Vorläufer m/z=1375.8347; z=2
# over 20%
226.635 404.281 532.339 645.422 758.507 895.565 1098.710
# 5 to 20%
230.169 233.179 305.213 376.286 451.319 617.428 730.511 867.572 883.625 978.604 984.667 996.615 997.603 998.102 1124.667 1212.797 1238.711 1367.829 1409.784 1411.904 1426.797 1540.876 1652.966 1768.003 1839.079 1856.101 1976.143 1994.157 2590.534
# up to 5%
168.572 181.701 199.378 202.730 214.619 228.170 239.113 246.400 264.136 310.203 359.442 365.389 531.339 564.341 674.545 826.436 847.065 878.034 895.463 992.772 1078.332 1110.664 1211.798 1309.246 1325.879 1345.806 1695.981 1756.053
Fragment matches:
y1	451.319
y2	883.625
y3	984.667
y4	1098.710
y5	1211.798
y7	1411.904
y10^2	878.034
y11	1856.101
b1	404.281
b2	532.339
b3	645.422
b4	758.507
b5	895.565
b6	996.615
b7	1124.667
b8	1238.711
b10	1426.797
b12	1652.966
y11-17	1839.079
y12-17	1976.143
b6-18	978.604
b10-17	1409.784
a1	376.286
a3	617.428
a4	730.511
a5	867.572
int(HT)	239.113
whole tag	305.213
b6 isotope	997.603
Assignment: (tmtpro)-VQLLHTQNTSLINTK(tmtpro)K(tmtpro) [confident]
Mods: a TMTpro tag on the N-terminus, a TMTpro tag on K15 and a TMTpro tag on K16 | Calculated monoisotopic mass: 2749.6636 Da | Error: -3.2 ppm | Share of listed intensity explained: 56% | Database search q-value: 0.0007

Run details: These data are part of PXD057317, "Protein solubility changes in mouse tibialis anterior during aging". Taxon: Mus musculus. The sample: material: tibialis anterior muscle; fraction: 42. Digestion was done with trypsin. The instrument in this experiment was Orbitrap Exploris 480; ions were fragmented by HCD.